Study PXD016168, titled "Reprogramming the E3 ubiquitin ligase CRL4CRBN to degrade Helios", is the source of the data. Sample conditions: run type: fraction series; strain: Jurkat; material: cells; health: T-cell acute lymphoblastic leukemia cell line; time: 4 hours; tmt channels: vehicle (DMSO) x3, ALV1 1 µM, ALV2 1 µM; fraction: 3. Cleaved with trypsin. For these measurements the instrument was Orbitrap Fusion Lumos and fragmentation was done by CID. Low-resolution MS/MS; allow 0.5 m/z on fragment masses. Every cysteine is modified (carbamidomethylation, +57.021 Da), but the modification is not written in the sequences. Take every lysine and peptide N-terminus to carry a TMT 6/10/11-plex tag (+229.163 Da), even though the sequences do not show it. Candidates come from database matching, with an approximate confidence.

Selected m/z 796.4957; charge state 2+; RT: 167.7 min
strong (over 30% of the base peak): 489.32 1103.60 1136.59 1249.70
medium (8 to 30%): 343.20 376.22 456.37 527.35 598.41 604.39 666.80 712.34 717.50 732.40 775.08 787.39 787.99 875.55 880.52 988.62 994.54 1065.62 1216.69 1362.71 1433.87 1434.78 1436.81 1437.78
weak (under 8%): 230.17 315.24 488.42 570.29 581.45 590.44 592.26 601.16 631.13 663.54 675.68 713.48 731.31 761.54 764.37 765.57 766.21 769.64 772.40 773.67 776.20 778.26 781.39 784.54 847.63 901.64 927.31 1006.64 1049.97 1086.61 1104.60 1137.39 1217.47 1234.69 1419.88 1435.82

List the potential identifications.
ILAANYLDIK (0.99)

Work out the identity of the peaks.
1103.60 = b(8) | 489.32 = y(2) | 1249.70 = y(9) | 1136.59 = y(8) | 1065.62 = y(7) | 527.35 = b(3) | 456.37 = b(2) | 376.22 = y(1) | 343.20 = b(1) | 994.54 = y(6) | 598.41 = b(4) | 1216.69 = b(9) | 717.50 = y(4) | 875.55 = b(6) | 712.34 = b(5) | 604.39 = y(3) | 988.62 = b(7) | 880.52 = y(5) | 787.39 = prec-H2O 2+ | 315.24 = a(1) | 1104.60 = b(8) iso1 | 713.48 = b(5) iso1 | 1086.61 = b(8)-NH3

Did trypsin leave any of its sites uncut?
No missed cleavages.

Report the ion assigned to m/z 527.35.
At m/z 527.35 the ion is b(3), which denotes the first 3 residues (ILA), charge 1+.

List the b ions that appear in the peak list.
b1, b2, b3, b4, b5, b6, b7, b8 and b9.